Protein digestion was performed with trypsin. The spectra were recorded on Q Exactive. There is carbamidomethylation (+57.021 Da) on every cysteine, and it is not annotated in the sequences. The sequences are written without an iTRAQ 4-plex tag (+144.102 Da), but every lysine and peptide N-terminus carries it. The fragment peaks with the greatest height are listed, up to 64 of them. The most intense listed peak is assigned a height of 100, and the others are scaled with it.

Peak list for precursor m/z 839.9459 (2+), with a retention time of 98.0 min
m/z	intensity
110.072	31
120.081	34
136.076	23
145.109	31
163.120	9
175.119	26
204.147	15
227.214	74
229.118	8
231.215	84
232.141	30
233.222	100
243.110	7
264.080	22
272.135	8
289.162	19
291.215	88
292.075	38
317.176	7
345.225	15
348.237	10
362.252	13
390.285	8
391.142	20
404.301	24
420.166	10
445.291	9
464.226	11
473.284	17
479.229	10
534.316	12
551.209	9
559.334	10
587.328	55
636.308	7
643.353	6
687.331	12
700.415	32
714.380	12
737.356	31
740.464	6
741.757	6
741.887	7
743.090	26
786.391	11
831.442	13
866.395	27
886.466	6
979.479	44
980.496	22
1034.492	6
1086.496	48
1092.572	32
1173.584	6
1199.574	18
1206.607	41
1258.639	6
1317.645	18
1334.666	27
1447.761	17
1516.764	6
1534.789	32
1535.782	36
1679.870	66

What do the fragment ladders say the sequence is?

Precursor at m/z 839.9459 and 2+, hence neutral mass 1677.877 Da.

Here is the y series, read from the C-terminus and starting from water plus a proton (19.018):
y1 175.119: +156.101 = R
y2 289.162: +114.043 = N
y 636.308: +347.146 = residues not identified by this step
y 737.356: +101.048 = T
y 866.395: +129.039 = E
y 979.479: +113.084 = L/I
y 1092.572: +113.093 = L/I
y 1206.607: +114.035 = N
y 1334.666: +128.059 = Q
y 1447.761: +113.095 = L/I
Subtract the last y ion from the whole peptide (MH+): 231.12 = S with the terminal +144.10

With a proton (1.007) as the starting point, the b ladder from the N-terminus reads:
b1 232.141: +231.134 = S with the terminal +144.10
b2 345.225: +113.084 = L/I
b3 473.284: +128.059 = Q
b4 587.328: +114.044 = N
b5 700.415: +113.087 = L/I

Putting the steps together: SLQNLLET(347.146 Da)NR. This is not a full sequence. L = Leu or Ile.

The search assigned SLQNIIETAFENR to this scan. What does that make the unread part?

Gap 347.146 -> AFE (347.148)
Its calculated mass is 1677.881 Da, and the precursor gives 1677.877.

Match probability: 0.99
Peak assignments:
mz,ion
175.119,y1
289.162,y2
636.308,y5
737.356,y6
866.395,y7
979.479,y8
1092.572,y9
1206.607,y10
1334.666,y11
1447.761,y12
232.141,b1
345.225,b2
473.284,b3
587.328,b4
700.415,b5
272.135,y2-NH3
1317.645,y11-NH3
204.147,a1
445.291,a3
559.334,a4
831.442,p-NH3(2+)
120.081,imm. F
145.109,intact tag